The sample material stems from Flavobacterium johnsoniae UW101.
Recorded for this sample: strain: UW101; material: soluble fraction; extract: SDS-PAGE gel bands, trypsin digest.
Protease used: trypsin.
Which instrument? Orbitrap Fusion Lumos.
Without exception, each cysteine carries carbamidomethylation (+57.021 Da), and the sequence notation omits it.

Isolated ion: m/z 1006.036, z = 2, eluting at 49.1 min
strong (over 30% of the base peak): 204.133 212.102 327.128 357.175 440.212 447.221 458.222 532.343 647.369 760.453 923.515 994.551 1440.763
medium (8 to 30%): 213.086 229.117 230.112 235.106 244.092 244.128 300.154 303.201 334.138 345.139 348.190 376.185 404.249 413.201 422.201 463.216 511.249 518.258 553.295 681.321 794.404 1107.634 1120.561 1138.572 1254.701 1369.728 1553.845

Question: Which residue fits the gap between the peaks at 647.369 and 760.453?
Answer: The two peaks differ by 113.084; this matches leucine or isoleucine (L/I), residue mass 113.084.

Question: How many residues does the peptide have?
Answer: 18 residues in total.

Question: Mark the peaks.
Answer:
y2	204.133
int(QT-H2O)	212.102
b2	229.117
int(QT)	230.112
int(AY)	235.106
int(DQ)	244.092
int(DK)	244.128
int(IAD)	300.154
y3	303.201
int(DQT-H2O)	327.128
int(ADF)	334.138
int(DQT)	345.139
int(LAY)	348.190
b3	357.175
int(DFL)	376.185
y4	404.249
b4-H2O	440.212
int(IADF)	447.221
b4	458.222
int(AYLD)	463.216
y5	532.343
b5-H2O	553.295
y6	647.369
y7	760.453
y8	923.515
y9	994.551
y10	1107.634
y11	1254.701
y12	1369.728
y13	1440.763
y14	1553.845

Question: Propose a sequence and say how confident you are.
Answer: LDQTIADFLAYLDKTVGK (0.99)

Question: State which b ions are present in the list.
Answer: b2, b3 and b4.

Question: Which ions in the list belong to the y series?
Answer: y2, y3, y4, y5, y6, y7, y8, y9, y10, y11, y12, y13 and y14.

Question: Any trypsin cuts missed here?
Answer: 1, on the C-terminal side of K14.